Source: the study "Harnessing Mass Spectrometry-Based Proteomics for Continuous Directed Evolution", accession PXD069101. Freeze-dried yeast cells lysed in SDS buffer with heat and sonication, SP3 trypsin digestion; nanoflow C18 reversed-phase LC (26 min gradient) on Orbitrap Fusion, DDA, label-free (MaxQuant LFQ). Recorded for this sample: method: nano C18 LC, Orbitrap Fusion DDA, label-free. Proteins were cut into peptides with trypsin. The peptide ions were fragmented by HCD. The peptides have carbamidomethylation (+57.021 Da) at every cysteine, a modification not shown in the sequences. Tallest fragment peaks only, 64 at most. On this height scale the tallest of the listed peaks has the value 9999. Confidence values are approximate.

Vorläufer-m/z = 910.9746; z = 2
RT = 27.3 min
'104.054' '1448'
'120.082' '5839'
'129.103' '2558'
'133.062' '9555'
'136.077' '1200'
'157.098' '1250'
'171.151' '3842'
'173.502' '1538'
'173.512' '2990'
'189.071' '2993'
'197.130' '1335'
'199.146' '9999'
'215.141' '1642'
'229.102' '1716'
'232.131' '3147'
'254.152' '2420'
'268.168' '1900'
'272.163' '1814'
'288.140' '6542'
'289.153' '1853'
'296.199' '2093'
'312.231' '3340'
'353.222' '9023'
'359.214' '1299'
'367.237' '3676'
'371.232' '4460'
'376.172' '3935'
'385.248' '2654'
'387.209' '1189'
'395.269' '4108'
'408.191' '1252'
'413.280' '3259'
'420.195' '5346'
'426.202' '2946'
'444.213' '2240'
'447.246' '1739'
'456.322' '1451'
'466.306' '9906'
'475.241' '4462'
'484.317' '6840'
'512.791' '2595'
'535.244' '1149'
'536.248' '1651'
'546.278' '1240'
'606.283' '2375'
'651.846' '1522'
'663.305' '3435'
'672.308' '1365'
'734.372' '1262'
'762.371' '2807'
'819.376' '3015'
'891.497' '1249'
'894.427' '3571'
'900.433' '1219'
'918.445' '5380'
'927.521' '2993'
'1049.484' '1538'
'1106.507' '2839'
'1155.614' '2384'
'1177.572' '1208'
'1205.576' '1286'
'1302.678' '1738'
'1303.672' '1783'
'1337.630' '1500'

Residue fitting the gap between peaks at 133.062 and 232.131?
The distance between the peaks is 99.069, which fits the residue mass of valine (V), 99.068.

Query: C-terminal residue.
Asparagine, written N.

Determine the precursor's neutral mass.
Take the m/z, subtract 1.00728, multiply what remains by 2, and you get 1819.935 Da.

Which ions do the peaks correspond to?
104.054 imm M, 120.082 imm F, 129.103 int GV-CO, 133.062 y1, 157.098 int GV, 171.151 a2, 189.071 int MG, 197.130 int IT-H2O, 199.146 b2, 215.141 int IT, 229.102 int PM, 232.131 y2, 288.140 int VMG, 289.153 y3, 312.231 b3, 376.172 int PMF, 385.248 int VITA, 387.209 int VMGV, 395.269 b4-H2O, 413.280 b4, 420.195 y4, 444.213 int PSSTA, 456.322 a5, 466.306 b5-H2O, 475.241 int PMFV, 484.317 b5, 606.283 int PMFVM, 663.305 int PMFVMG, 894.427 y8, 927.521 b10, 1049.484 y10-NH3, 1155.614 b12, 1302.678 b13, 1303.672 b13 isotope, 1337.630 y13

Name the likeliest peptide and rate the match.
VVITAPSSTAPMFVMGVN [0.99]

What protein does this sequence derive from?
Glyceraldehyde-3-phosphate dehydrogenase 2 (TDH2, P00358), residues 117 to 134; number of other genes with the same peptide: 1.

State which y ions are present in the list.
y1, y2, y3, y4, y8 and y13.

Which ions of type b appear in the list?
b2, b3, b4, b5, b10, b12 and b13.